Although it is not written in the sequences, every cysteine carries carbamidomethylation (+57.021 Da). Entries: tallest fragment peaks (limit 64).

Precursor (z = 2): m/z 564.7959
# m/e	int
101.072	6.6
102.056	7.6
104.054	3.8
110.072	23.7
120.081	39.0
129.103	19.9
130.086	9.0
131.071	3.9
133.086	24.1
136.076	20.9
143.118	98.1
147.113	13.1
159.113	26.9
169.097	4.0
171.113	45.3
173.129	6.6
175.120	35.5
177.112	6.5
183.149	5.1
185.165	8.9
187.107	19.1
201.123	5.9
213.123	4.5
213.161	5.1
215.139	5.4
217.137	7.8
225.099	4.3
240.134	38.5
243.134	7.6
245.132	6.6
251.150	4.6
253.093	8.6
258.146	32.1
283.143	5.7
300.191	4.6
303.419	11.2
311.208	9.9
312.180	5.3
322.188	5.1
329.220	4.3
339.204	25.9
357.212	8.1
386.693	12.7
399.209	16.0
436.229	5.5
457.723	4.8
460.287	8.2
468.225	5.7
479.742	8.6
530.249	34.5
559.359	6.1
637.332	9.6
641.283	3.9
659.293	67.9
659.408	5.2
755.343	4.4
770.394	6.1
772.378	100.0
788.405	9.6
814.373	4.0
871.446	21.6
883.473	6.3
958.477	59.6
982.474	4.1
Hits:
* GISVLEMSHR - confident, 99%
Modified residues: none; Calculated monoisotopic mass: 1127.5757 Da; Precursor mass error: +1.3 ppm; Matched intensity: 73%; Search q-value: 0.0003; From protein: Phosphoserine aminotransferase (PSAT1, Q9Y617); Precursor neutral mass: 1127.577 Da; Order not fixed by the main ion series: G1-I2
Identified fragments:
102.056: E immonium
104.054: M immonium
110.072: H immonium
143.118: a2
159.113: internal-SV-CO
169.097: internal-SV-H2O
171.113: b2
173.129: internal-IS-CO
175.120: y1
185.165: internal-VL-CO
187.107: internal-SV
201.123: internal-IS
213.161: internal-VL
215.139: internal-LE-CO
225.099: internal-SH
240.134: b3-H2O
243.134: internal-LE
258.146: b3
300.191: internal-ISV
312.180: y2
329.220: a4
339.204: b4-H2O
357.212: b4
386.693: y6^2
399.209: y3
436.229: y7^2
479.742: y8^2
530.249: y4
641.283: y5-H2O
659.293: y5
755.343: y6-NH3
772.378: y6
871.446: y7
958.477: y8

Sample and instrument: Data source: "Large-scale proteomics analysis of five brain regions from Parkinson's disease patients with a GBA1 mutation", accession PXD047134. Sample species: Homo sapiens. Recorded for this sample: material: brain tissue; clinical group: idiopathic Parkinson's disease. Protein cleavage by trypsin. Acquisition: HCD on Q Exactive HF.